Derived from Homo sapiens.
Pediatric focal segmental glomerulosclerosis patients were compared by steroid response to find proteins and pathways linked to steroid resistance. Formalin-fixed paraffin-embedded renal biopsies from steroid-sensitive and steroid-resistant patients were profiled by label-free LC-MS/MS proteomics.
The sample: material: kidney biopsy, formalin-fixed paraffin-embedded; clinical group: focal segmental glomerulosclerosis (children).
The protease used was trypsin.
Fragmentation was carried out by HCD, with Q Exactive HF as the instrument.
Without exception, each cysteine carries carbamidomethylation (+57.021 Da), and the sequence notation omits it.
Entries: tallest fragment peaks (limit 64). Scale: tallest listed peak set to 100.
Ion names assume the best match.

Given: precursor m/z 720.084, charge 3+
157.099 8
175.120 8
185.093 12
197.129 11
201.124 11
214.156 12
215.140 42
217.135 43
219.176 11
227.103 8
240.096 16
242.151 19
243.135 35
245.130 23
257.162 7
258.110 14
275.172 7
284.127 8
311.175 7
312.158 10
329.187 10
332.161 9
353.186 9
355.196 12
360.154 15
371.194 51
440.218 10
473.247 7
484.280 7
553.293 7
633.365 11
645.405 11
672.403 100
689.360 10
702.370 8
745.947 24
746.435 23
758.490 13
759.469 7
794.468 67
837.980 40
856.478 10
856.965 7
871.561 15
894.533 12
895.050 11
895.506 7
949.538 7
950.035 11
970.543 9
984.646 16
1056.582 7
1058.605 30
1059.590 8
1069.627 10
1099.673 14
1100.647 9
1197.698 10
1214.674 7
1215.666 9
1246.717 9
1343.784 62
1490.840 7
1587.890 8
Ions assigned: 672.403 = y11^2; 794.468 = y13^2; 1343.784 = y11; 371.194 = b3; 217.135 = int(PF-CO); 215.140 = a2; 837.980 = y14^2; 243.135 = b2; 745.947 = y12^2; 245.130 = int(PF); 242.151 = int(QL); 984.646 = y8; 871.561 = y7; 360.154 = int(PFD); 258.110 = int(EQ); 1099.673 = y9; 758.490 = y6; 185.093 = int(SP); 214.156 = int(QL-CO); 894.533 = y15^2; 201.124 = int(LS); 645.405 = y5; 950.035 = y16-NH3^2; 332.161 = int(SPF); 1246.717 = y10; 353.186 = b3-H2O; 157.099 = int(SP-CO); 1587.890 = y13; 275.172 = y2; 553.293 = b5-H2O; 484.280 = b4; 949.538 = y16-H2O^2; 1490.840 = y12; 257.162 = y2-H2O
Leading candidate: IEQLSPFPFDLLLK[+14.0157]EVQK (prob. 65%); IEQLSPFPFDLLLKE[+14.0157]VQK (prob. 25%)
The site of the modification is ambiguous.
Protein's organism: Homo sapiens; Observed mass: 2157.230 Da